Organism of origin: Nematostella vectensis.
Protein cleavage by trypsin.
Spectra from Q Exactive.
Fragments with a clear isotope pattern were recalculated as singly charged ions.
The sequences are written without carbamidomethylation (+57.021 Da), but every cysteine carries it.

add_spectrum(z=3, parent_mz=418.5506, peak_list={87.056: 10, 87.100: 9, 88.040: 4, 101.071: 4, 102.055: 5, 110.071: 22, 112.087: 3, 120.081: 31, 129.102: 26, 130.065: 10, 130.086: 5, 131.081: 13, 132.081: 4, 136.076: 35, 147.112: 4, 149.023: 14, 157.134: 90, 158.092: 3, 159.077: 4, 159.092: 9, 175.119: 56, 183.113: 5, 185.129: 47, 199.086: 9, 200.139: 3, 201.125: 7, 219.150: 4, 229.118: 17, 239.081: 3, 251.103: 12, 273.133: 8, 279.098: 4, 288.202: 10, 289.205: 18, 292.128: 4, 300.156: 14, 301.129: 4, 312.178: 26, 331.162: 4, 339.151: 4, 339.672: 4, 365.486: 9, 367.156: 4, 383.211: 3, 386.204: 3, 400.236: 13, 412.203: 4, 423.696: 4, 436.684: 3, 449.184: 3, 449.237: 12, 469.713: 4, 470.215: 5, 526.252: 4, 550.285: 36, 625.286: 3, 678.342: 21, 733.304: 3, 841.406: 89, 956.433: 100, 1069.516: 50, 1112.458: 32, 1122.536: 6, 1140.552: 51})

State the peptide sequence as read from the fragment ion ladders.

The precursor at m/z 418.5506 with charge 3+ has a neutral mass of 1252.630 Da.

Stepping through the y ions from the C-terminus, beginning from water plus a proton (19.018):
y1 175.119: +156.101 = R
y2 312.178: +137.059 = H
y3 449.237: +137.059 = H
y4 550.285: +101.048 = T
y5 678.342: +128.057 = Q
y6 841.406: +163.064 = Y
y7 956.433: +115.027 = D
y8 1069.516: +113.083 = L/I
y9 1140.552: +71.036 = A
The gap from the last y ion to the whole peptide (MH+) is 113.09, which corresponds to L/I

Matched peptide: IAIDYQTHHR. Calculated mass: 1252.631 Da. Note that the steps do not separate L from I.

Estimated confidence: confident
Peak assignments: y1 175.119, y2 312.178, y3 449.237, y4 550.285, y5 678.342, y5^2+ 339.672, y6 841.406, y7 956.433, y8 1069.516, y9 1140.552, b2 185.129, y1-NH3 158.092, y5-NH3^2+ 331.162, y6-H2O^2+ 412.203, y7-H2O^2+ 469.713, y8-H2O^2+ 526.252, y9-H2O 1122.536, a2 157.134, internal ID-CO 201.125, internal ID 229.118, internal DY-CO 251.103, internal DY 279.098, internal YQ 292.128, internal AID 300.156, D immonium 88.040, Q immonium 101.071, H immonium 110.071, R-NH3 immonium 112.087, Y immonium 136.076